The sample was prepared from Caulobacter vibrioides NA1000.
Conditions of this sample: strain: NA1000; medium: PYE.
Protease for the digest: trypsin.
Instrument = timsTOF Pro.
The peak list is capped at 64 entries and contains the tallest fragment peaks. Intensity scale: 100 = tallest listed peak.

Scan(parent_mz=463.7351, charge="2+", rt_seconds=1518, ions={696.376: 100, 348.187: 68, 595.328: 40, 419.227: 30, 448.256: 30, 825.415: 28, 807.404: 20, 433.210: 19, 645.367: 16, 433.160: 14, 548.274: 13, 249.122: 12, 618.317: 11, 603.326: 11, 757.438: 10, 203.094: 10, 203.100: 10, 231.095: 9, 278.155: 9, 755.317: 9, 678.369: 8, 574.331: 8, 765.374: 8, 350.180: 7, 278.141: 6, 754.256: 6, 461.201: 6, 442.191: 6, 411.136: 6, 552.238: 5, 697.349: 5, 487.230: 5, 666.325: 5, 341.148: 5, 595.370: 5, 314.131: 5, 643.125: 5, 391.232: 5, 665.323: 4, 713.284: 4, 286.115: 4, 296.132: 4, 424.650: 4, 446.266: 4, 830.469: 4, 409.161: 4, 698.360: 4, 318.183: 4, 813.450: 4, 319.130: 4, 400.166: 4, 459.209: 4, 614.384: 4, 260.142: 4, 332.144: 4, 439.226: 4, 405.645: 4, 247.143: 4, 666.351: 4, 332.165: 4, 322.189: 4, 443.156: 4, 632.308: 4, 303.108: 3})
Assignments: 278.16 -> y2 | 448.26 -> y4 | 595.33 -> y5 | 696.38 -> y6 | 825.42 -> y7 | 231.10 -> b2 | 332.14 -> b3 | 260.14 -> y2-H2O | 332.17 -> y3-NH3 | 678.37 -> y6-H2O | 807.40 -> y7-H2O | 314.13 -> b3-H2O | 461.20 -> b4-H2O | 203.10 -> a2 | 247.14 -> int(FV) | 249.12 -> int(TF) | 318.18 -> int(FVA) | 419.23 -> int(TFVA)
Sequence: TETFVAMK - near certain
PTMs: none; Chemical formula: C41H67N9O13S; Error: -2.4 ppm; Intensity explained: 48%; Cleavages seen: 5 of 7; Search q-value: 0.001; Observed mass: 925.456 Da; Residues the ladder does not order: V5-A6, M7-K8